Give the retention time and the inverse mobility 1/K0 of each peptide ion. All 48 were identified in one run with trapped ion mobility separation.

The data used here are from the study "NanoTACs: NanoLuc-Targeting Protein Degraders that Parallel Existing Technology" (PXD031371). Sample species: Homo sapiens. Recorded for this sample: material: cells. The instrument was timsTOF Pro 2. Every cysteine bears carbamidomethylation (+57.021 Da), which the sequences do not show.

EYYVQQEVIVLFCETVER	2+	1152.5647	114.5	1.224
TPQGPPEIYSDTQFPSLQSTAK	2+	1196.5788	88.7	1.238
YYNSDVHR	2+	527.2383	12.3	0.829
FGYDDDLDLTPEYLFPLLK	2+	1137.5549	116.6	1.233
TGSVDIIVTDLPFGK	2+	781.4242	100.1	1.031
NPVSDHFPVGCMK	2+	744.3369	60.9	0.984
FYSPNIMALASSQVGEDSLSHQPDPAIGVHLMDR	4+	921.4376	102.5	1.061
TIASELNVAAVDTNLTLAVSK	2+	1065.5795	101.7	1.207
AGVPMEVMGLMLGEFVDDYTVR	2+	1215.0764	118.7	1.293
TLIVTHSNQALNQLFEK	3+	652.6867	82.9	0.843
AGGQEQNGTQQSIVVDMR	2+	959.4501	57.5	1.089
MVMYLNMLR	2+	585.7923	91.9	0.904
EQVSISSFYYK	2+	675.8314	77.3	0.957
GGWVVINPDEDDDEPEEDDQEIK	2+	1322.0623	88.8	1.287
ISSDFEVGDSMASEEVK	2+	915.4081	75.6	1.080
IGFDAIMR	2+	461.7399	67.5	0.773
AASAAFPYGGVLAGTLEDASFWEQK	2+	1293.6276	111.5	1.319
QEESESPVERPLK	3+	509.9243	38.6	0.770
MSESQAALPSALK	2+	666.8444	59.7	0.939
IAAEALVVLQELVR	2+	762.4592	111.6	1.085
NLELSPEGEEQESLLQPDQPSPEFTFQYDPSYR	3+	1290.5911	104.2	1.121
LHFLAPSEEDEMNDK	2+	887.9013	64.5	1.054
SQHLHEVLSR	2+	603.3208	14.6	0.910
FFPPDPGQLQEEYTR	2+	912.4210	87.9	1.092
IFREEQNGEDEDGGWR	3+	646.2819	51.4	0.818
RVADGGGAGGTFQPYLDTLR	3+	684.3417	80.0	0.840
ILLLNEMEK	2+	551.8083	79.3	0.899
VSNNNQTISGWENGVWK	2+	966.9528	81.3	1.103
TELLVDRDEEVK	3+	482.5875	50.3	0.801
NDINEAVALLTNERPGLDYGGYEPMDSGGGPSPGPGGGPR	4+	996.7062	103.0	0.985
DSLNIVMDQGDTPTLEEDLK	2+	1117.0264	96.5	1.266
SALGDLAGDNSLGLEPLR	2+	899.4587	95.7	1.082
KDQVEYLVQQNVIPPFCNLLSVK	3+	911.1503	106.7	0.958
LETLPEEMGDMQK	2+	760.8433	72.8	0.991
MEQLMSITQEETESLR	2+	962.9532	89.1	1.119
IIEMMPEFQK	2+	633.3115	81.7	0.892
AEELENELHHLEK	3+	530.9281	57.5	0.774
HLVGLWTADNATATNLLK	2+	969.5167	91.4	1.166
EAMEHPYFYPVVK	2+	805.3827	72.1	1.035
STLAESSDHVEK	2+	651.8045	14.1	0.945
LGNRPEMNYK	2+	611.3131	37.2	0.911
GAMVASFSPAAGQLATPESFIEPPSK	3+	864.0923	100.8	0.987
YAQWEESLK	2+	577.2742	58.8	0.864
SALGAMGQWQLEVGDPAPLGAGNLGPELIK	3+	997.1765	109.2	1.046
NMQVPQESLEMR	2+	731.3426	66.0	0.978
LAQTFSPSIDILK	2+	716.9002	91.2	0.992
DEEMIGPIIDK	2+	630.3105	76.2	0.925
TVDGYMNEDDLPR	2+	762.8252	67.3	1.003